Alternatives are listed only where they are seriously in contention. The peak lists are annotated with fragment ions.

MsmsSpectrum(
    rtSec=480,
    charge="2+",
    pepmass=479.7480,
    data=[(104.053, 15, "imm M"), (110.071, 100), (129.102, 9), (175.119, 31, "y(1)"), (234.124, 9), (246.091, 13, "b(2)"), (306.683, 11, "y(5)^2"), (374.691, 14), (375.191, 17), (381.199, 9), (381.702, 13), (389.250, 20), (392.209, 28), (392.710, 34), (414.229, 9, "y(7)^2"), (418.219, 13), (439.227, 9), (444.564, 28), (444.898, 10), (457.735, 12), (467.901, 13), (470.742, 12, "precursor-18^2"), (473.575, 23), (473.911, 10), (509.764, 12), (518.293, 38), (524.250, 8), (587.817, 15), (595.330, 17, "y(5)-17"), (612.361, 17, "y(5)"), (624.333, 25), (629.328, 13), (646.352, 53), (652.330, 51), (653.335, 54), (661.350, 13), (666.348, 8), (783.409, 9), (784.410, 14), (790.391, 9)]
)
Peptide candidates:
  MNTPSRPR, 0.98
Mods: none
Theoretical neutral mass: 957.4814 Da
Matched intensity: 15%
Bonds covered: 4 of 7
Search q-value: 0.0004
Protein's organism: Akkermansia muciniphila
Order not shown by the fragments: P4-P7
Probably co-isolated: NFRPHHQETIR (3+, m/z 478.92): y(3) 389.250, b(3) 418.219, y(4) 518.293, y(5) 646.352, b(5) 652.330, y(6) 783.409

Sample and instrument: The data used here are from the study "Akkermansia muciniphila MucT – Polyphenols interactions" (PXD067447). Sample source (organism): Akkermansia muciniphila ATCC BAA-835. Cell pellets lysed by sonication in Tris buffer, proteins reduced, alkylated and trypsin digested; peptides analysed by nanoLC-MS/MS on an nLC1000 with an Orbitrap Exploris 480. Conditions of this sample: strain: MucT (ATCC BAA-835); material: cells; medium: basal medium; treatment: vehicle control; time: 21 h. The proteins underwent trypsin digestion. Mass spectrometer: Orbitrap Exploris 480. Fragmentation method: HCD.